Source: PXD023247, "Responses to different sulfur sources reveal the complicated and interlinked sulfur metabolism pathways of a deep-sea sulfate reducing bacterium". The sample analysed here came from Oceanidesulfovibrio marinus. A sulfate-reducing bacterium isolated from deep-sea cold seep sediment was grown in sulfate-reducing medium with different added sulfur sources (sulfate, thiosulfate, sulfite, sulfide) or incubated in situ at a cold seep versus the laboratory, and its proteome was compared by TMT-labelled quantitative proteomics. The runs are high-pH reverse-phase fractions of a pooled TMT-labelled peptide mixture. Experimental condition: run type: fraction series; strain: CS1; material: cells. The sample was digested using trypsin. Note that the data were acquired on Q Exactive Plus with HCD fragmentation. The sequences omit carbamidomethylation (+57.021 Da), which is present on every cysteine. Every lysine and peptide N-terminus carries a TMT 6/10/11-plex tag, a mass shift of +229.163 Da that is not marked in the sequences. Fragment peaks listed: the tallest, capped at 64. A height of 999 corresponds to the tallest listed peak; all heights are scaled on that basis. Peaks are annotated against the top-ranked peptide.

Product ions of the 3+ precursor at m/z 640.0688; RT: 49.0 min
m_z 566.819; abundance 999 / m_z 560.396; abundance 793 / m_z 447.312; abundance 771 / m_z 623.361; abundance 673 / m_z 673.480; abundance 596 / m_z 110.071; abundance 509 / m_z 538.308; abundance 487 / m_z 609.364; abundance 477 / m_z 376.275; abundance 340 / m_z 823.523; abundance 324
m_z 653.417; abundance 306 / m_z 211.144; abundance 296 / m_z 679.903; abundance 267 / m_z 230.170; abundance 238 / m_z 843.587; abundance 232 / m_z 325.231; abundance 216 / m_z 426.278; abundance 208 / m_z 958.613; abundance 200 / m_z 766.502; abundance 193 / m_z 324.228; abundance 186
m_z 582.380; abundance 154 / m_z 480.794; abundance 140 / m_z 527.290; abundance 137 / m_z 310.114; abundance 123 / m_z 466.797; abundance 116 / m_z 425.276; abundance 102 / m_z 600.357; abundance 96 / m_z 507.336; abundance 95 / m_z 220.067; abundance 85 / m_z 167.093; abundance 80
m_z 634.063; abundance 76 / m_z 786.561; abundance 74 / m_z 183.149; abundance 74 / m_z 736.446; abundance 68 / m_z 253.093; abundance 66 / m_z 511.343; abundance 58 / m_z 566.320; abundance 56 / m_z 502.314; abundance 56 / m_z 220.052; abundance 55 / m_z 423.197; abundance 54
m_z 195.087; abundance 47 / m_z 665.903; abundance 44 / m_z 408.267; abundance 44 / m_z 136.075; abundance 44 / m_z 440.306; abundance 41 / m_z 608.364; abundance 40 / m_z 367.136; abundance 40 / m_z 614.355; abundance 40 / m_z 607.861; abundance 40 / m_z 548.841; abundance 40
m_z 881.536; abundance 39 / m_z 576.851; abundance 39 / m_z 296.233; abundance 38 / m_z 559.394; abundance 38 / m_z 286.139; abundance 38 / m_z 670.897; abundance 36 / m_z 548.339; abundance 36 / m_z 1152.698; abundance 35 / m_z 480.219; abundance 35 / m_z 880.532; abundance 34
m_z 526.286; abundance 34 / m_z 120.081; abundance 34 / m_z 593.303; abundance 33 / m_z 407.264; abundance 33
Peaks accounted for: 376.28 [y1]; 447.31 [y2]; 560.40 [y3]; 673.48 [y4]; 786.56 [y5]; 843.59 [y6]; 958.61 [y7]; 548.34 [y8²⁺]; 1152.70 [y9]; 576.85 [y9²⁺]; 440.31 [b2]; 511.34 [b3]; 582.38 [b4]; 653.42 [b5]; 766.50 [b6]; 823.52 [b7]; 480.79 [b8²⁺]; 538.31 [b9²⁺]; 566.82 [b10²⁺]; 623.36 [b11²⁺]; 679.90 [b12²⁺]; 736.45 [b13²⁺]; 614.36 [b11-H2O²⁺]; 670.90 [b12-H2O²⁺]; 634.06 [precursor-H2O³⁺]; 167.09 [internal-GH-CO]; 195.09 [internal-GH]; 253.09 [internal-HD]; 286.14 [internal-DGL]; 310.11 [internal-GHD]; 367.14 [internal-GHDG]; 423.20 [internal-IGHD]; 110.07 [Imm-H]; 230.17 [whole tag]; 548.84 [y8²⁺ 13C]
Best candidate: PLAAAIGHDGLLLAK
Match confidence: high
Modifications: only the fixed ones; Chemical formula: C83[13C]8H154N20[15N]2O22; Calculated monoisotopic mass: 1917.1817 Da; Share of listed intensity explained: 75%; Backbone bonds with an ion: 13 of 14; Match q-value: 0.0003; Neutral mass: 1917.185 Da